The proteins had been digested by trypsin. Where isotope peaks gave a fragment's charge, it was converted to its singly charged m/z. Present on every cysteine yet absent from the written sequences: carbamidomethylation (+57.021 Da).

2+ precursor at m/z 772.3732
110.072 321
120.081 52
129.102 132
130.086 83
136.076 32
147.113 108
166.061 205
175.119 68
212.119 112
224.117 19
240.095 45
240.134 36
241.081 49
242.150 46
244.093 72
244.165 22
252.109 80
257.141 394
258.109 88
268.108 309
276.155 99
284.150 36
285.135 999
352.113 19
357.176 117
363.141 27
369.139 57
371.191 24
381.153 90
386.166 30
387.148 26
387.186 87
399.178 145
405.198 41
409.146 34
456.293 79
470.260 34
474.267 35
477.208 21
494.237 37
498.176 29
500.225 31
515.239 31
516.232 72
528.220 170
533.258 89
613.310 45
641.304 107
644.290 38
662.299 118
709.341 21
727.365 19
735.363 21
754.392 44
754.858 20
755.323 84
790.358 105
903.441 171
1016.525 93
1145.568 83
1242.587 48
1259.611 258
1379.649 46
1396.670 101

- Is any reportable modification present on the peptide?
  No modification to report.

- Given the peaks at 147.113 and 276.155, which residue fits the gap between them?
  Spacing 129.042 -> glutamate (E), residue mass 129.043.

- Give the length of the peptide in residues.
  It has 12 residues.

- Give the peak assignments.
  m/z 147.113: y(1)
m/z 276.155: y(2)
m/z 405.198: y(3)
m/z 533.258: y(4)
m/z 662.299: y(5)
m/z 790.358: y(6)
m/z 903.441: y(7)
m/z 1016.525: y(8)
m/z 1145.568: y(9)
m/z 1259.611: y(10)
m/z 1396.670: y(11)
m/z 285.135: b(2)
m/z 399.178: b(3)
m/z 528.220: b(4)
m/z 641.304: b(5)
m/z 754.392: b(6)
m/z 129.102: y(1)-H2O
m/z 130.086: y(1)-NH3
m/z 387.186: y(3)-H2O
m/z 516.232: y(4)-NH3
m/z 644.290: y(5)-H2O
m/z 1242.587: y(10)-NH3
m/z 257.141: a(2)
m/z 500.225: a(4)
m/z 613.310: a(5)
m/z 242.150: int(IQ)
m/z 244.093: int(NE)
m/z 252.109: int(HN)
m/z 258.109: int(QE)
m/z 357.176: int(NEI)
m/z 363.141: int(HNE-H2O)
m/z 369.139: int(EQE-H2O)
m/z 371.191: int(IQE)
m/z 381.153: int(HNE)
m/z 386.166: int(QEQ)
m/z 387.148: int(EQE)
m/z 470.260: int(NEII)
m/z 494.237: int(HNEI)
m/z 110.072: imm H
m/z 120.081: imm F

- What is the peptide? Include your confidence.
  #1 FHNEIIQEQEEK, probability 99%

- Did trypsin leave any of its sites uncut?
  No site was missed.